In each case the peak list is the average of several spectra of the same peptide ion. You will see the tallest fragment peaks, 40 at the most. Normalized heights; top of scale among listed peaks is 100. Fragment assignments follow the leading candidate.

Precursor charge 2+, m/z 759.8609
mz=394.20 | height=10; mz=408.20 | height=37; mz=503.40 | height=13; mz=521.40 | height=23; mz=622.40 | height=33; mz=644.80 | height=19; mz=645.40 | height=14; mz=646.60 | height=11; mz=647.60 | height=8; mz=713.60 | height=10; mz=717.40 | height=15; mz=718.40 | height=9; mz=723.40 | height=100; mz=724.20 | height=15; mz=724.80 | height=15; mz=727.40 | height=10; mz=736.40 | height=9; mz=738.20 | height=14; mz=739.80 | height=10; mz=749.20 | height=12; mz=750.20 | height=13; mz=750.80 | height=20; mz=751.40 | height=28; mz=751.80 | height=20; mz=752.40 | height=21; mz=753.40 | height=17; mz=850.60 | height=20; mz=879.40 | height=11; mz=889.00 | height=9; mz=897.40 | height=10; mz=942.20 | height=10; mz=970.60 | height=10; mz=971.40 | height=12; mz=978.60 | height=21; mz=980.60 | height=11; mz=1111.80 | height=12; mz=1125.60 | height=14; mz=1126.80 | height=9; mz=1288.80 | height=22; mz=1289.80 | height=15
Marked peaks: 394.20 b3, 408.20 y3, 503.40 y4-H2O, 521.40 y4, 622.40 y5, 717.40 y6-H2O, 750.80 precursor-H2O²⁺, 850.60 y7, 879.40 b7-H2O, 897.40 b7, 978.60 y8, 980.60 b8-H2O, 1111.80 b9, 1125.60 y9, 1288.80 y10, 1289.80 y10 iso1
Leading candidate: TEYFQDITLTC[+57.0215]K
Match confidence: 99%
Other candidates: none close
Modifications: carbamidomethylation on C11 | Share of listed intensity explained: 42% | Cleavages seen: 7 of 11 | Stretches of unproven order: T1-E2, D6-I7, T10-K12

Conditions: Material from Danio rerio was analysed. Precursors were fragmented using CID. MS2 resolution: low (0.5 m/z tolerance).